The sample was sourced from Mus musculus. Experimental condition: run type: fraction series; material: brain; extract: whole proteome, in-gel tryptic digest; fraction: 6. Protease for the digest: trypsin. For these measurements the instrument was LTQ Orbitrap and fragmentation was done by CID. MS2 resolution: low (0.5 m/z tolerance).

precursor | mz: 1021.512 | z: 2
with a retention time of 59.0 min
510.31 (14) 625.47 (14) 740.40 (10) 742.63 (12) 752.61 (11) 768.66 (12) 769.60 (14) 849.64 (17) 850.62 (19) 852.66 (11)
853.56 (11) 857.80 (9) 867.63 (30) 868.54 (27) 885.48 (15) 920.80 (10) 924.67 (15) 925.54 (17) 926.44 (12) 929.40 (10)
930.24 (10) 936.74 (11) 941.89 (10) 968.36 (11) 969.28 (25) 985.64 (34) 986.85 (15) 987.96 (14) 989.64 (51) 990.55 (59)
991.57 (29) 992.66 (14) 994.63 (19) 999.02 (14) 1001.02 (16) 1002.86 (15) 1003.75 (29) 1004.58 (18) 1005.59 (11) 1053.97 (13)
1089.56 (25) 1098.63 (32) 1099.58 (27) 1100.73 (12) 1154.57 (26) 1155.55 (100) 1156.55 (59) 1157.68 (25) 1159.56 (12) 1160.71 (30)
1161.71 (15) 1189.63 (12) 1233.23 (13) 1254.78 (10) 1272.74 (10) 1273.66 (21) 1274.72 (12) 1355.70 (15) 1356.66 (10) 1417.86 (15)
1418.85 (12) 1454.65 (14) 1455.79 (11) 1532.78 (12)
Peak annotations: 510.31: y4; 625.47: y5; 740.40: y6; 853.56: y7; 990.55: y8; 1089.56: y9; 1160.71: y10; 1273.66: y11; 769.60: b7; 1189.63: b11; 1417.86: b13; 1532.78: b14; 1355.70: y12-17; 991.57: y8 isotope; 1161.71: y10 isotope; 1274.72: y11 isotope; 1356.66: y12-17 isotope; 1418.85: b13 isotope
Rank 1: ALNQDQVIAVHIDN(+0.98)GFMR (very strong)
Chemical formula: C88H140N26O28S
Intensity explained: 27%
Cleavages seen: 8 of 17
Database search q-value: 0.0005
Organism: Mus musculus
Measured neutral mass: 2041.009 Da
Order not fixed by the main ion series: A1-V7, G15-R18